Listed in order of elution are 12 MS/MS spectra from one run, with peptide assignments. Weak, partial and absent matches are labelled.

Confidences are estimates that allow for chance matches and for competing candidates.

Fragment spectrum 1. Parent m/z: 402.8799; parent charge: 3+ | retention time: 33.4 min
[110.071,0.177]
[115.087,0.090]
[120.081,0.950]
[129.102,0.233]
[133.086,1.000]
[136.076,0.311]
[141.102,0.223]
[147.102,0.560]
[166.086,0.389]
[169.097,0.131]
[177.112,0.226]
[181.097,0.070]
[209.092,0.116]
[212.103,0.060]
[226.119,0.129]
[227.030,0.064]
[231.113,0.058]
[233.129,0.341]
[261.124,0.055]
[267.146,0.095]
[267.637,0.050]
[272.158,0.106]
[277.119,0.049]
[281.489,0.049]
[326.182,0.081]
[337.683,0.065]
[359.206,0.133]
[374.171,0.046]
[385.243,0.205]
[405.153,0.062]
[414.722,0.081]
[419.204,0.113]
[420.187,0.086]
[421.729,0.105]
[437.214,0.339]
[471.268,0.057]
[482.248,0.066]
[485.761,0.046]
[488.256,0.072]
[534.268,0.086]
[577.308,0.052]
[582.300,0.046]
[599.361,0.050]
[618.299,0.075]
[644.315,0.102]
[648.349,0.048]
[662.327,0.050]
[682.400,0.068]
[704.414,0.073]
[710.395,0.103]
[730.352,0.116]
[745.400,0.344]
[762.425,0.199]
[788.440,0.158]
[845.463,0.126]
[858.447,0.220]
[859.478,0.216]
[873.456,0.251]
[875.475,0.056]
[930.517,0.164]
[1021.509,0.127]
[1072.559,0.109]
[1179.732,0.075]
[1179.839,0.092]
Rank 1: unassigned

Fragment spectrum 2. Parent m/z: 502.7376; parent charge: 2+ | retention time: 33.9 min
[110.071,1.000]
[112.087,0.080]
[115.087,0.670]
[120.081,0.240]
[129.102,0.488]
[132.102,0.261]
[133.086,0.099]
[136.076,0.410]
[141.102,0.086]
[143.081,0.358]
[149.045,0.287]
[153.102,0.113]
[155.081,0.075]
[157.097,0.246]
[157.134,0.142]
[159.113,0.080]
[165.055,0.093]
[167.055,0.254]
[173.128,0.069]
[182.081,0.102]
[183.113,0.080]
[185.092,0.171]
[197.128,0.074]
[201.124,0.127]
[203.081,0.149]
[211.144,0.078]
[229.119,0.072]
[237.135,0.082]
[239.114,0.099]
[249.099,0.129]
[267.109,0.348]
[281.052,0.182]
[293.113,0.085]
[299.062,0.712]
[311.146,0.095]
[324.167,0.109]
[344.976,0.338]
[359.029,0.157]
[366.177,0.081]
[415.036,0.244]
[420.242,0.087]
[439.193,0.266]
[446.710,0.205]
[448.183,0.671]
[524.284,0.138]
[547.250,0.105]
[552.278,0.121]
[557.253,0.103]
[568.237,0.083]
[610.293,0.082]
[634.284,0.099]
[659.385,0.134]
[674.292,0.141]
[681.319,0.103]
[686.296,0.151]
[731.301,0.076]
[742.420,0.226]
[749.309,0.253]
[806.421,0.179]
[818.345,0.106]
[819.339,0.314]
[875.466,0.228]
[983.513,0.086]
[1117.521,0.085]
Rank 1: AALDSVHEY 99%
Calculated monoisotopic mass: 1003.4611 Da | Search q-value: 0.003
Marked peaks: 182.08 [y1], 448.18 [y3], 547.25 [y4], 634.28 [y5], 749.31 [y6], 143.08 [b2], 293.11 [y2-H2O], 731.30 [y6-H2O], 115.09 [a2], 324.17 [int SVH], 366.18 [int VHE], 439.19 [int DSVH], 110.07 [imm(H)], 136.08 [imm(Y)]

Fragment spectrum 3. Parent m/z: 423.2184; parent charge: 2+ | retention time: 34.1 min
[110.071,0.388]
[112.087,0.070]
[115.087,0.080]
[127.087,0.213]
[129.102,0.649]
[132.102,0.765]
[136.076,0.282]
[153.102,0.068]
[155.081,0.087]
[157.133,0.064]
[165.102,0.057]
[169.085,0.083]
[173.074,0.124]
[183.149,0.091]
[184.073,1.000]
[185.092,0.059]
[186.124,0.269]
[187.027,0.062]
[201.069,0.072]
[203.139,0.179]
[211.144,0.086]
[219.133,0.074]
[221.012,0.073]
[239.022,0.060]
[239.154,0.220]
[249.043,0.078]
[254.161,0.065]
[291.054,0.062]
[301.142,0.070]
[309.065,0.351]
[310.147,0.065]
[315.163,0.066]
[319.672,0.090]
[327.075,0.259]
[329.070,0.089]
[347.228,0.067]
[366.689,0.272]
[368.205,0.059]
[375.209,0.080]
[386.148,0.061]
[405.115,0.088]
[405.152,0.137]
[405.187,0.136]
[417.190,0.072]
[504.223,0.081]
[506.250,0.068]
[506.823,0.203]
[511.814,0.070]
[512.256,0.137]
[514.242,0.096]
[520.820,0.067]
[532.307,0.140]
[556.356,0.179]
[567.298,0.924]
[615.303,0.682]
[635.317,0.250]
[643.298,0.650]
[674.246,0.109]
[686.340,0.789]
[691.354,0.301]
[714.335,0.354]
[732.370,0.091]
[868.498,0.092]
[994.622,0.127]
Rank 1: GPGRSGMAL 90%
Calculated monoisotopic mass: 844.4225 Da | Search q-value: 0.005
Marked peaks: 132.10 [y1], 203.14 [y2], 691.35 [y7], 155.08 [b2], 368.21 [b4], 512.26 [b6], 643.30 [b7], 714.34 [b8], 127.09 [a2], 615.30 [a7], 686.34 [a8], 112.09 [imm(R-NH3)]

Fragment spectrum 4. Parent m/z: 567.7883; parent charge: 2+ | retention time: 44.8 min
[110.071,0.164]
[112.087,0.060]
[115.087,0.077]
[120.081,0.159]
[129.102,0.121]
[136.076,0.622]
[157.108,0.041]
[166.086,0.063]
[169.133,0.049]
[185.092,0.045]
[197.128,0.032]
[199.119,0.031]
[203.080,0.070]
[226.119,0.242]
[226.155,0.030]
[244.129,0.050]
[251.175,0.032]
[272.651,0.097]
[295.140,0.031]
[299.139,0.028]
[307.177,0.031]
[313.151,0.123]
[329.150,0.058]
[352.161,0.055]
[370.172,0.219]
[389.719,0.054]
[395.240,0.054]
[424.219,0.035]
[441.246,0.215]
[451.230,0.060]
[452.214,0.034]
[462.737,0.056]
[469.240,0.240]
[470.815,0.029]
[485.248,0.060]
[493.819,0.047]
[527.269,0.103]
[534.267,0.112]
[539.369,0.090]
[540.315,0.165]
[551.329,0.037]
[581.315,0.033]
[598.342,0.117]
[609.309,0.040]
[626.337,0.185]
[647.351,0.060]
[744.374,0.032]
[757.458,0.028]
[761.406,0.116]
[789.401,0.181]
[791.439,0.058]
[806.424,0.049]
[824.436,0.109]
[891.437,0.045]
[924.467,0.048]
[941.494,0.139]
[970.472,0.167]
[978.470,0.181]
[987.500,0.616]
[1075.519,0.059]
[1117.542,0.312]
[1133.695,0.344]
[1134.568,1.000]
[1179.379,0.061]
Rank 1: RSSGRVYYF 90%
Calculated monoisotopic mass: 1133.5618 Da | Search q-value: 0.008
Marked peaks: 166.09 [y1], 329.15 [y2], 891.44 [y7], 978.47 [y8], 272.65 [b5++], 806.42 [b7], 485.25 [b8++], 527.27 [b5-NH3], 626.34 [b6-NH3], 789.40 [b7-NH3], 1134.57 [p], 112.09 [imm(R-NH3)], 120.08 [imm(F)], 136.08 [imm(Y)]

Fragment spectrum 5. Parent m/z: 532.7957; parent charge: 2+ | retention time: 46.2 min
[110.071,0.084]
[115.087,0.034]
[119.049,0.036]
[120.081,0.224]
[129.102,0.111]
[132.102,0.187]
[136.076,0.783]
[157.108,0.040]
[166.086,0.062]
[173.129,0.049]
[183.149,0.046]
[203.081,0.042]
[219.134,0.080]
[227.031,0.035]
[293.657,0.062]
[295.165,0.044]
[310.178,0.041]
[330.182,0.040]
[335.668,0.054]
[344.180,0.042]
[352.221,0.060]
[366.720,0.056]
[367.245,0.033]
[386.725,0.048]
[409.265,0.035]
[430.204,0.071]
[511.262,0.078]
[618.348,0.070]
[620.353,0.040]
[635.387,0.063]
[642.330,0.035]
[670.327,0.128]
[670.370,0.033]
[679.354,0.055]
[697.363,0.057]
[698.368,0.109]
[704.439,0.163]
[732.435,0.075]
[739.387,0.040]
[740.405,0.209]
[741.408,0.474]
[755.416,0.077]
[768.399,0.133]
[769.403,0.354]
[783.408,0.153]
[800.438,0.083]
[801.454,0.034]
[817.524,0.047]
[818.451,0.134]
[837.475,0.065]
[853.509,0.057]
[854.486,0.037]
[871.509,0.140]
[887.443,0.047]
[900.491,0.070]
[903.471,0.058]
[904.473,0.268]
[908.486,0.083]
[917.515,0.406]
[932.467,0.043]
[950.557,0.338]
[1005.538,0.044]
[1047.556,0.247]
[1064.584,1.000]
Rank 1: no reliable match

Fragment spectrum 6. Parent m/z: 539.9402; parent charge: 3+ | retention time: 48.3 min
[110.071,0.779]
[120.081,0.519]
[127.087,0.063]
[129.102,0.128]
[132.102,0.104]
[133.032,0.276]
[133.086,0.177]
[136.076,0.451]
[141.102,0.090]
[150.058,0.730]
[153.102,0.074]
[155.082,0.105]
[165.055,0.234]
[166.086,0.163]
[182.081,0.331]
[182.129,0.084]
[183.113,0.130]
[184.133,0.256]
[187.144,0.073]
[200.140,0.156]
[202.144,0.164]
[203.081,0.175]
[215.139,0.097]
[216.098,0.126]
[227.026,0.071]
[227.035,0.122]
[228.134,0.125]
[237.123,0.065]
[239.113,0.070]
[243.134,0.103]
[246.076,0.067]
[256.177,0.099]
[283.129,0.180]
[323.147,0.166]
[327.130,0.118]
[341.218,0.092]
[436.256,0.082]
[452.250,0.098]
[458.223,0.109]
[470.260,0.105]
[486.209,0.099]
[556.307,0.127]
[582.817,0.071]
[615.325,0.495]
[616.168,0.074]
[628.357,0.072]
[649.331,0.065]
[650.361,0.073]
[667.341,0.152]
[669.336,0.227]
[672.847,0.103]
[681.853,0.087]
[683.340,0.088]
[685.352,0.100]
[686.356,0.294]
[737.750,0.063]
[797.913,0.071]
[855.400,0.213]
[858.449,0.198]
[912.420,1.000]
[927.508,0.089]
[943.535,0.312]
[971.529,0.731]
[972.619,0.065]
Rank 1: RVPFDAATLHTSTAM 90%
Calculated monoisotopic mass: 1616.7981 Da | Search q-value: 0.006
Marked peaks: 150.06 [y1], 256.18 [b2], 615.33 [b5], 686.36 [b6], 858.45 [b8], 971.53 [b9], 120.08 [b2-NH3++], 669.34 [b6-NH3], 943.54 [a9], 110.07 [imm(H)]

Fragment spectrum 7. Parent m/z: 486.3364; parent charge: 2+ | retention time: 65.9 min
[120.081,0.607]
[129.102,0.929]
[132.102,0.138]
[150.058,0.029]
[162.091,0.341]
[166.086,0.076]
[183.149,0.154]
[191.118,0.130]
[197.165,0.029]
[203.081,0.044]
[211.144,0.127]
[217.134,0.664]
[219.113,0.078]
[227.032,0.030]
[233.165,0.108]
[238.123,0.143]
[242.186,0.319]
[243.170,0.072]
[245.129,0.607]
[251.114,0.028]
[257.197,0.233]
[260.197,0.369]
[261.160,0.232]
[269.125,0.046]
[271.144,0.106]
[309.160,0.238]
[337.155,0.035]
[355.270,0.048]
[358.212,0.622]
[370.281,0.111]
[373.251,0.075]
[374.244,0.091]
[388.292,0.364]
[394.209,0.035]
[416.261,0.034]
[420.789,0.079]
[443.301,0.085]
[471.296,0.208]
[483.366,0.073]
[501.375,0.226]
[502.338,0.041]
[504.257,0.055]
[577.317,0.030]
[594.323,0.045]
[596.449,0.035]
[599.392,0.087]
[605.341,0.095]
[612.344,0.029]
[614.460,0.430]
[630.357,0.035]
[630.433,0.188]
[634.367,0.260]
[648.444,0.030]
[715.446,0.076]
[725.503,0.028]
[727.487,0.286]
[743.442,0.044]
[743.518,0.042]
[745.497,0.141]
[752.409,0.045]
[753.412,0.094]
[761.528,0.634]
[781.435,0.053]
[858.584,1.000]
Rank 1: IPFLLKKL 99%
Calculated monoisotopic mass: 970.6579 Da | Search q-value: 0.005
Marked peaks: 132.10 [y1], 260.20 [y2], 388.29 [y3], 501.38 [y4], 614.46 [y5], 761.53 [y6], 858.58 [y7], 211.14 [b2], 358.21 [b3], 471.30 [b4], 420.79 [b7++], 242.19 [y2-H2O], 243.17 [y2-NH3], 370.28 [y3-H2O], 483.37 [y4-H2O], 183.15 [a2], 443.30 [a4], 217.13 [int PF-CO], 233.17 [int FL-CO], 245.13 [int PF], 257.20 [int KK], 261.16 [int FL], 355.27 [int LLK], 374.24 [int FLL], 502.34 [int FLLK], 599.39 [int PFLLK], 727.49 [int PFLLKK], 120.08 [imm(F)]

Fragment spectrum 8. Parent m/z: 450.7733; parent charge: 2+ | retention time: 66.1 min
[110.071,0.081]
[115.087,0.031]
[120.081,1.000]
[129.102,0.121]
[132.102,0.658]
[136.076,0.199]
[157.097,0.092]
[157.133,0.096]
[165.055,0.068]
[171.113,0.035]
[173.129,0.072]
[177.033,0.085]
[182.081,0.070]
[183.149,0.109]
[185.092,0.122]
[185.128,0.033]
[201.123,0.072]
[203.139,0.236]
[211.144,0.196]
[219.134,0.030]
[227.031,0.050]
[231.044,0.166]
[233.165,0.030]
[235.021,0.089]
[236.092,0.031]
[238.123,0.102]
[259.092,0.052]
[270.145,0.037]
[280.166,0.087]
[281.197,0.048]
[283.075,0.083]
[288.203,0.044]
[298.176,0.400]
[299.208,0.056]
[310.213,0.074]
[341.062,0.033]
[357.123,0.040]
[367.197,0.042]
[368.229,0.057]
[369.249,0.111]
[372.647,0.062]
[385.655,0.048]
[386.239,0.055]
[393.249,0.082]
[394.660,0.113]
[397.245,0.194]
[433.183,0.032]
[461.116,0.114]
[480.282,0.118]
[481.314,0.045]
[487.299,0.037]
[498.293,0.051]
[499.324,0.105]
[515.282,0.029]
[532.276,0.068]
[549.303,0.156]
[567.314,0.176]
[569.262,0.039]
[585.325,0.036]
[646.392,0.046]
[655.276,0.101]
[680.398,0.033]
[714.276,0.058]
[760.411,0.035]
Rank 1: SPLVTSIAL 99%
Calculated monoisotopic mass: 899.5328 Da | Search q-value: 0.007
Marked peaks: 132.10 [y1], 203.14 [y2], 185.09 [b2], 298.18 [b3], 397.25 [b4], 498.29 [b5], 585.33 [b6], 185.13 [y2-H2O], 280.17 [b3-H2O], 480.28 [b5-H2O], 567.31 [b6-H2O], 680.40 [b7-H2O], 157.10 [a2], 369.25 [a4], 310.21 [int PLV]

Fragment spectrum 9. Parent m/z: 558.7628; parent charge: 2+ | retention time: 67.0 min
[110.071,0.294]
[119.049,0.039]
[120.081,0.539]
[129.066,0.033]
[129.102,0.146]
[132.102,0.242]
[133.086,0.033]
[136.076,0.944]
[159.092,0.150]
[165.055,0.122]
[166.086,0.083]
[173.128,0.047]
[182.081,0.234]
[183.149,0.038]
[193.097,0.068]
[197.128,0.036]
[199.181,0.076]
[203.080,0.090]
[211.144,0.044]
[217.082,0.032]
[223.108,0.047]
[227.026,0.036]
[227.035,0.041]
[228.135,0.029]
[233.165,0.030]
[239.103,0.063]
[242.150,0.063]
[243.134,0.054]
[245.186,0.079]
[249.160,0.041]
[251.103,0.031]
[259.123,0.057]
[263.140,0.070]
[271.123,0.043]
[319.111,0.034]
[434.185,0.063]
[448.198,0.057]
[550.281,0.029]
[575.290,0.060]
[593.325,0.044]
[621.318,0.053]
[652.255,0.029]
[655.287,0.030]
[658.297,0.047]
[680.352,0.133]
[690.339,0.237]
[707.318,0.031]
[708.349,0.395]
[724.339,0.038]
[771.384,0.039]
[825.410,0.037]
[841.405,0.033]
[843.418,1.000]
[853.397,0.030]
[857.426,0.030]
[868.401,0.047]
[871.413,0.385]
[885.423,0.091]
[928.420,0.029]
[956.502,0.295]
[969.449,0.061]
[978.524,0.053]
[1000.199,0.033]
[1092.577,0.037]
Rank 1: unknown

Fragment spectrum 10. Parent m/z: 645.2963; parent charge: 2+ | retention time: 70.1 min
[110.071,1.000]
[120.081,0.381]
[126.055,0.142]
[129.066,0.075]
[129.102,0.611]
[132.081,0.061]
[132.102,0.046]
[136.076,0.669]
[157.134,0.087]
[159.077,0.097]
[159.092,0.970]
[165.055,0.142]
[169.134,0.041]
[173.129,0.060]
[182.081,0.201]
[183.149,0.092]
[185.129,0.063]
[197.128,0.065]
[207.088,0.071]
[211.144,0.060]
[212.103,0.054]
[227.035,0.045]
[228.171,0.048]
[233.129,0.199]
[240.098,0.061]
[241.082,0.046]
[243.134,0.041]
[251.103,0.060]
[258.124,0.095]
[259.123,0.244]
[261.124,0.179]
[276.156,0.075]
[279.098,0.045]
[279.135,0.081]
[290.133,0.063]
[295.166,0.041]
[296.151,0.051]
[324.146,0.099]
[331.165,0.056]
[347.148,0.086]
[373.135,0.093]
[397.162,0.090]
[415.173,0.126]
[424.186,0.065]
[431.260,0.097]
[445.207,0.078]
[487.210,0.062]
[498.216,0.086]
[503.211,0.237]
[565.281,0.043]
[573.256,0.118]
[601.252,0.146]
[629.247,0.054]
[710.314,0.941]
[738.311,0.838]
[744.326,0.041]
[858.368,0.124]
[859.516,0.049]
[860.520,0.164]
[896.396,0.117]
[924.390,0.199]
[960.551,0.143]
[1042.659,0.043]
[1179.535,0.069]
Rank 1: HNYWHWALY 90%
Calculated monoisotopic mass: 1288.5778 Da | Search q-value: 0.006
Marked peaks: 182.08 [y1], 295.17 [y2], 415.17 [b3], 601.25 [b4], 738.31 [b5], 924.39 [b6], 498.22 [b7++], 397.16 [b3-H2O], 573.26 [a4], 710.31 [a5], 896.40 [a6], 157.13 [int AL-CO], 185.13 [int AL], 258.12 [int WA], 296.15 [int WH-CO], 324.15 [int WH], 487.21 [int YWH], 110.07 [imm(H)], 136.08 [imm(Y)], 159.09 [imm(W)]

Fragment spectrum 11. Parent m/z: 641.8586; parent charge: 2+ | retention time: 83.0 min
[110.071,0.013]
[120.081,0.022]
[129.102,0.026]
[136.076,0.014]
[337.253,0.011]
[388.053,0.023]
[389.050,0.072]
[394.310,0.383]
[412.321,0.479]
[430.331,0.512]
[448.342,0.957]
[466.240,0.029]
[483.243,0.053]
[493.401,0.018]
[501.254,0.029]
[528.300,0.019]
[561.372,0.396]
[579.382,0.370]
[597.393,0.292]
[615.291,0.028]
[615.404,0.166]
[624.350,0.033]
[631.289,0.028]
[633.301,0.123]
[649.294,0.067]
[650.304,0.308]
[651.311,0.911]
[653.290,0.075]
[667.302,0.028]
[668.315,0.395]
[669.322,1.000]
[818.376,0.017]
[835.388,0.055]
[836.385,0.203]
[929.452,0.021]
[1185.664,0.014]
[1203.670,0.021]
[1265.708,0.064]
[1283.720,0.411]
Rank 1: none found

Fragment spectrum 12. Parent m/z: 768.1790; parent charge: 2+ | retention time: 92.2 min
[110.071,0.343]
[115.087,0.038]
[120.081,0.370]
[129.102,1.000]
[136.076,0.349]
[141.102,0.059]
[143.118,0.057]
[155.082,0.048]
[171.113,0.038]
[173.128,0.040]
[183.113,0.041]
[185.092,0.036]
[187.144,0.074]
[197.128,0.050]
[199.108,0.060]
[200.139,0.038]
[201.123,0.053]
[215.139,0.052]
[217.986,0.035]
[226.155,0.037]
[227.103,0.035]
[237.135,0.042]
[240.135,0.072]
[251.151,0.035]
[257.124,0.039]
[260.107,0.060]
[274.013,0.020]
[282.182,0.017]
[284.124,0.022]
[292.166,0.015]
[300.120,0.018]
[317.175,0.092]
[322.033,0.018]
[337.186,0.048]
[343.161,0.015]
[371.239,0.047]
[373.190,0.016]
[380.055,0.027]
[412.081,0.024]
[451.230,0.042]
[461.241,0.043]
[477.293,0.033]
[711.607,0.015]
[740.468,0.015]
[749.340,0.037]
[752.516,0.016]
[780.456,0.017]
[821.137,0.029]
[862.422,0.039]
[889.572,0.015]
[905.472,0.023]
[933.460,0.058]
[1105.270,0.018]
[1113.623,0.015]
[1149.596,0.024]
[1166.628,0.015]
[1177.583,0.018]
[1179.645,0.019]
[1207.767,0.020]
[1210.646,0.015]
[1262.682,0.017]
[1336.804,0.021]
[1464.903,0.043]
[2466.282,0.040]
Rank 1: none found

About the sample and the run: The origin of the sample is Homo sapiens. The sample: material: lung tumor tissue; clinical group: non-small cell lung carcinoma; extract: MHC class I immunoprecipitation (W6/32), eluted peptides. Protease treatment was omitted before the peptides were measured. MS instrument: orbitrap.